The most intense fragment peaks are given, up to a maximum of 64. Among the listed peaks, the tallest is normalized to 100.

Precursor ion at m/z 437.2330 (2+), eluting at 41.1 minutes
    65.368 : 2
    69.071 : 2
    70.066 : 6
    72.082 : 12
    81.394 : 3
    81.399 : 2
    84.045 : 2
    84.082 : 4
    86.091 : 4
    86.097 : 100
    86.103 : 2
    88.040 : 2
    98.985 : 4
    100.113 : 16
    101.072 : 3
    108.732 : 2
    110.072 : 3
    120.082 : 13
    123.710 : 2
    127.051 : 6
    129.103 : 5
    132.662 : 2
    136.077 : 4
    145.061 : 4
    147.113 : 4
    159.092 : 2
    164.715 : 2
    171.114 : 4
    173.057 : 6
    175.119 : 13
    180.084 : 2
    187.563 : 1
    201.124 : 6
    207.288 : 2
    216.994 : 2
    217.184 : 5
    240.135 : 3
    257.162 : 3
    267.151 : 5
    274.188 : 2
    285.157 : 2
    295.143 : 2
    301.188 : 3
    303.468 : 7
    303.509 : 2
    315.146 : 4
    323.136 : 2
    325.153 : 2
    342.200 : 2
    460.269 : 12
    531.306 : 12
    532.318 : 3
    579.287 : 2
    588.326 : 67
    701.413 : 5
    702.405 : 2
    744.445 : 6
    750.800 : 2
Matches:
1. GDIGAWVR: 99%
Modifications: none
Molecular formula: C39H60N12O11
Precursor mass error: +1.1 ppm
From protein: Tubulin-specific chaperone D (Tbcd, Q9VQ78)
Location: 861-868
Measured neutral mass: 872.451 Da
Order not fixed by the main ion series: G1-D2
Assigned peaks: 175.119 [y1] | 274.188 [y2] | 460.269 [y3] | 531.306 [y4] | 588.326 [y5] | 701.413 [y6] | 173.057 [b2] | 257.162 [y2-NH3] | 325.153 [b4-H2O] | 145.061 [a2] | 171.114 [internal IG] | 315.146 [internal GAW] | 72.082 [imm V] | 86.097 [imm L/I] | 88.040 [imm D] | 159.092 [imm W]

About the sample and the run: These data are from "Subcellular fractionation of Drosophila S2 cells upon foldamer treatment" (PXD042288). Biological source: Drosophila melanogaster. Sample details: material: cultured cells; medium: Schneider's Drosophila medium; time: 48 h. The protease here was trypsin. Measured on Q Exactive HF (HCD).